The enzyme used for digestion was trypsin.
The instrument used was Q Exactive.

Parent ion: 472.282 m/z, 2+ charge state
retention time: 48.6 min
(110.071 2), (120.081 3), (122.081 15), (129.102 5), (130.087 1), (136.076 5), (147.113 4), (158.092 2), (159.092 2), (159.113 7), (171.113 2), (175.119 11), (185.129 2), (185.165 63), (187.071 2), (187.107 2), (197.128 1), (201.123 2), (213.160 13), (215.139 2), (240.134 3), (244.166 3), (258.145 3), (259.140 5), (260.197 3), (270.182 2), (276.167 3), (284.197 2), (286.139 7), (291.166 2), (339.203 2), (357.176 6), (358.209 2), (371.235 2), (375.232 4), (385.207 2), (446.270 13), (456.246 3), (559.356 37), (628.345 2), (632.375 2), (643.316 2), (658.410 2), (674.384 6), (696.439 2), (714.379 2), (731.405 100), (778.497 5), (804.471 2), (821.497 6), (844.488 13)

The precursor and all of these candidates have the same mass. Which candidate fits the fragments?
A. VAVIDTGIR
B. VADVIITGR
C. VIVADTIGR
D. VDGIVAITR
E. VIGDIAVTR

E. In terms of matched b and y ions, the counts are 6 for A, 7 for B, 5 for C, 5 for D and 11 for E.

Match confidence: 0.99
Annotation: 731.405 = y7, 185.165 = a2, 559.356 = y5, 213.160 = b2, 446.270 = y4, 844.488 = y8, 175.119 = y1, 286.139 = internal IGD, 674.384 = y6, 357.176 = internal GDIA, 259.140 = y2-NH3, 375.232 = y3, 276.167 = y2, 201.123 = internal VT, 158.092 = y1-NH3, 171.113 = internal IG, 185.129 = internal IA, 284.197 = internal IAV, 714.379 = y7-NH3, 385.207 = b4, 358.209 = y3-NH3, 270.182 = b3